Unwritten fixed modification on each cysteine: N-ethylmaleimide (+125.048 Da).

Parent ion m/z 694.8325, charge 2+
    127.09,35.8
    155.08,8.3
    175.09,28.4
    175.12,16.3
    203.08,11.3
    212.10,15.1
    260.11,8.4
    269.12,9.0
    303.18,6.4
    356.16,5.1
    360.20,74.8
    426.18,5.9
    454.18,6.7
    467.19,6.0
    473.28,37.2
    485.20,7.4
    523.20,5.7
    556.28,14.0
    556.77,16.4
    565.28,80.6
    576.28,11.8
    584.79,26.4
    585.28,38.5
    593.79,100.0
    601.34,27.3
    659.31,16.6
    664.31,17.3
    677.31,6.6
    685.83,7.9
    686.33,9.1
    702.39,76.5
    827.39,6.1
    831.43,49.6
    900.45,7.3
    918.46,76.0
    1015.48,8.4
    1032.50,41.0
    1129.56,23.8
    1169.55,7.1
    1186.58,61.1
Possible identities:
1. AMGPNSETQIGQR (high, 99%)
Chemical formula: C55H93N19O21S | Calculated monoisotopic mass: 1387.6514 Da | Precursor mass error: -0.7 ppm | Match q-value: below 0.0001 | Precursor neutral mass: 1387.650 Da | Specificity: one end was not made by the enzyme | Residues whose order the peaks leave open: none
Matched peaks:
175.12: y1
303.18: y2
360.20: y3
473.28: y4
601.34: y5
702.39: y6
831.43: y7
918.46: y8
1032.50: y9
1129.56: y10
565.28: y10²⁺
1186.58: y11
593.79: y11²⁺
659.31: y12²⁺
203.08: b2
260.11: b3
900.45: y8-H2O
1015.48: y9-NH3
556.28: y10-H2O²⁺
556.77: y10-NH3²⁺
1169.55: y11-NH3
584.79: y11-H2O²⁺
585.28: y11-NH3²⁺
454.18: b5-NH3
175.09: a2
685.83: parent-H2O²⁺
127.09: int. GP-CO
155.08: int. GP
212.10: int. PN
269.12: int. GPN
356.16: int. GPNS
686.33: parent-H2O²⁺ isotope

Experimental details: Organisms in this study: Yarrowia lipolytica and Rhodotorula toruloides. The sample: strain: IFO0880; material: cells; method: label-free data-dependent acquisition, Orbitrap Fusion Lumos. Proteins were cut into peptides with trypsin. The fragments were produced by HCD.